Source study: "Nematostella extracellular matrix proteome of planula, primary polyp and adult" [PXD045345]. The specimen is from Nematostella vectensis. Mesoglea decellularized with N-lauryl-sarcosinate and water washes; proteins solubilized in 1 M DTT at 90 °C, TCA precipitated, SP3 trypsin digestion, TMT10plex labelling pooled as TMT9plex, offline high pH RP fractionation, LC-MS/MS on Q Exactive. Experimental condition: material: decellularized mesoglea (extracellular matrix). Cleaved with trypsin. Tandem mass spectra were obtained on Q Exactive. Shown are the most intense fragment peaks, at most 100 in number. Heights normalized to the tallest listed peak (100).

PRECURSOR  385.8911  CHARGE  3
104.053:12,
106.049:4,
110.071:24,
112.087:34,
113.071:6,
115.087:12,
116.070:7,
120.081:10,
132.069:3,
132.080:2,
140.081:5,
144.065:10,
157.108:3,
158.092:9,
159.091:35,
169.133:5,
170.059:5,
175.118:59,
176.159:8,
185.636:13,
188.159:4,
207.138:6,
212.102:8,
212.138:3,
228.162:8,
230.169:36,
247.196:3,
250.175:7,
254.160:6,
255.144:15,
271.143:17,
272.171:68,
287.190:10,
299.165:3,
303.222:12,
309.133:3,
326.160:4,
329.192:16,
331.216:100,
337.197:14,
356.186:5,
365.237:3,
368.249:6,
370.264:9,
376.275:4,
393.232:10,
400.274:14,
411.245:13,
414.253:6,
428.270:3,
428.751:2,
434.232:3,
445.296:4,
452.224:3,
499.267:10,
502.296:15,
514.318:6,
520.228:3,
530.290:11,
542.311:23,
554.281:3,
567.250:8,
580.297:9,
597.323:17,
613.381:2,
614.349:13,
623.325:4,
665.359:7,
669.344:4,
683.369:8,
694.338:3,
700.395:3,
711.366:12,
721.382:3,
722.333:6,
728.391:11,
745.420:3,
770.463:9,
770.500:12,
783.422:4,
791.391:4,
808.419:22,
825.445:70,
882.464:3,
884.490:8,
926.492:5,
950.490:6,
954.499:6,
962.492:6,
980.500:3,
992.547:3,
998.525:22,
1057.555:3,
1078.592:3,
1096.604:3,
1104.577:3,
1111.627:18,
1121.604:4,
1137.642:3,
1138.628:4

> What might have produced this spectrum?
#1 (tmt)-TPNWRPR (confidence 0.99)

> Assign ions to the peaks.
175.118 (y1+), 272.171 (y2+), 614.349 (y4+), 825.445 (y6+), 331.216 (b1+), 428.270 (b2+), 542.311 (b3+), 728.391 (b4+), 884.490 (b5+), 157.108 (y1-H2O+), 158.092 (y1-NH3+), 254.160 (y2-H2O+), 255.144 (y2-NH3+), 411.245 (y3-NH3+), 597.323 (y4-NH3+), 299.165 (y4-NH3++), 356.186 (y5-NH3++), 808.419 (y6-NH3+), 711.366 (b4-NH3+), 434.232 (b5-NH3++), 303.222 (a1+), 400.274 (a2+), 514.318 (a3+), 700.395 (a4+), 212.102 (PN internal), 554.281 (PNWR internal), 112.087 (imm R-NH3), 159.091 (imm W), 230.169 (tag ion)

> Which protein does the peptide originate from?
Solute carrier family 12 member 9 (NEMVEDRAFT_v1g246035, A7SLI2), residues 428 to 434.

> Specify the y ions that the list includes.
y1, y2, y4 and y6.

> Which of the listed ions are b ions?
b1, b2, b3, b4 and b5.